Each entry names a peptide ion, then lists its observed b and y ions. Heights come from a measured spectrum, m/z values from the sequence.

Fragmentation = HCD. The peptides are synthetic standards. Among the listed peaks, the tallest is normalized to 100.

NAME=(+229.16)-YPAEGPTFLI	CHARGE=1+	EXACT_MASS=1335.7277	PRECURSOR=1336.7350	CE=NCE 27
#ProductMz	relative abundance	annotation
393.234	46	b1
490.286	3	b2
561.323	21	b3
590.355	4	y5
647.376	5	y6
690.366	71	b4
747.387	27	b5
776.419	3	y7
944.509	100	y9
945.488	15	b7
1092.556	39	b8
1205.640	51	b9

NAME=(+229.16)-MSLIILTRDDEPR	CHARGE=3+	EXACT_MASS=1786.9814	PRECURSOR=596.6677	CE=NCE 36
#ProductMz	relative abundance	annotation
175.119	19	y1
272.172	100	y2
361.211	4	b1
401.214	13	y3
448.243	5	b2
516.241	7	y4
561.327	18	b3
579.367	3	b8++
631.268	4	y5
636.881	9	b9++
674.411	24	b4
694.394	64	b10++
714.396	4	y12++
758.916	67	b11++
787.495	15	b5
807.442	3	b12++
900.579	3	b6

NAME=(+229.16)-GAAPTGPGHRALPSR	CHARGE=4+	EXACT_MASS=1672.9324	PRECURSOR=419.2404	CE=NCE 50
#ProductMz	relative abundance	annotation
175.119	28	y1
262.151	3	y2
287.192	57	b1
358.229	100	b2
359.204	8	y3
418.746	2	y7++
429.266	65	b3
439.253	1	b12+++
447.257	2	y8++
472.288	5	y4
526.319	2	b4
543.325	15	y5

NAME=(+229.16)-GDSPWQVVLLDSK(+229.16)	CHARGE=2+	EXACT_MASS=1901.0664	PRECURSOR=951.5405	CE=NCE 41
#ProductMz	relative abundance	annotation
287.192	11	b1
376.276	20	y1
402.219	100	b2
463.308	89	y2
489.251	48	b3
578.335	22	y3
586.303	8	b4
691.419	19	y4
772.383	26	b5
804.503	21	y5
900.441	68	b6
903.571	16	y6
999.510	29	b7
1002.640	7	y7
1098.578	17	b8
1130.698	2	y8
1211.662	5	b9
1324.746	2	b10
1413.830	2	y10
1439.773	2	b11
1500.862	1	y11

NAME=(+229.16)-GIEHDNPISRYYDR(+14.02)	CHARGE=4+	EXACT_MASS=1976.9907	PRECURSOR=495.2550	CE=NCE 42
#ProductMz	relative abundance	annotation
189.135	83	y1
287.192	29	b1
304.162	7	y2
333.692	21	b4++
391.206	20	b5++
400.276	51	b2
448.227	19	b6++
467.225	9	y3
493.756	9	y7++
529.318	100	b3
542.283	44	y8++
599.304	34	y9++
630.288	12	y4
656.818	17	y10++
725.347	4	y11++
781.404	5	b5
895.447	8	b6

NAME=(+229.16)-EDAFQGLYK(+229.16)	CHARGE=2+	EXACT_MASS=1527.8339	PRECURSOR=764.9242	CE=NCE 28
#ProductMz	relative abundance	annotation
359.213	35	b1
376.276	48	y1
474.240	100	b2
539.339	39	y2
545.277	30	b3
652.423	9	y3
692.345	39	b4
709.445	57	y4
820.404	43	b5
837.503	26	y5
877.425	22	b6
984.572	26	y6
990.509	26	b7
1055.609	57	y7
1153.573	22	b8
1170.636	17	y8